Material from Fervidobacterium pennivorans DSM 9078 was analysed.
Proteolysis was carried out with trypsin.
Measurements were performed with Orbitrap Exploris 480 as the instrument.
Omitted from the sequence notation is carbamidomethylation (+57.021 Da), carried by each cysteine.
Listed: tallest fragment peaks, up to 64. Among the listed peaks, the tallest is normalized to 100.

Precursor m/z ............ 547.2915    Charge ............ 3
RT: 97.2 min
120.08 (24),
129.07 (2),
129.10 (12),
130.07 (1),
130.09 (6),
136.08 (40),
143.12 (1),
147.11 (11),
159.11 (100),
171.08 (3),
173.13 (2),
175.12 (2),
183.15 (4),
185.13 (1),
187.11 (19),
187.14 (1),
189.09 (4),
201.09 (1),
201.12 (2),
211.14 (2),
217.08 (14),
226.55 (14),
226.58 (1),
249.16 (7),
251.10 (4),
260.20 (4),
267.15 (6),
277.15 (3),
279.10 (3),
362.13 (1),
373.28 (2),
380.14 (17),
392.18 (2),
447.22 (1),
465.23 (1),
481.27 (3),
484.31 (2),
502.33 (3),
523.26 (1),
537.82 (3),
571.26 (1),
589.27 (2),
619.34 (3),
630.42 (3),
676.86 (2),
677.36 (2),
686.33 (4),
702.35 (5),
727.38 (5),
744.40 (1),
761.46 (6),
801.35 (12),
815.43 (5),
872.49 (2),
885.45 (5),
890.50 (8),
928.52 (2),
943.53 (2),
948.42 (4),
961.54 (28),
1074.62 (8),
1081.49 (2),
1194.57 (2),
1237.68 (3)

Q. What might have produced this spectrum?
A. SVTDYIAEMKELLK
Estimated confidence: very strong, 99%

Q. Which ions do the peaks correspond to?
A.
147.11	y1
260.20	y2
373.28	y3
187.14	y3^2
630.42	y5
761.46	y6
890.50	y7
961.54	y8
481.27	y8^2
1074.62	y9
537.82	y9^2
1237.68	y10
619.34	y10^2
676.86	y11^2
727.38	y12^2
187.11	b2
129.10	y1-H2O
130.09	y1-NH3
484.31	y4-H2O
872.49	y7-H2O
943.53	y8-H2O
159.11	a2
173.13	VT-CO internal
185.13	IA internal
189.09	TD-CO internal
201.09	AE internal
201.12	VT internal
217.08	TD internal
249.16	YI-CO internal
251.10	DY-CO internal
277.15	YI internal
279.10	DY internal
362.13	TDY-H2O internal
380.14	TDY internal
392.18	DYI internal
136.08	imm Y
677.36	y11^2 13C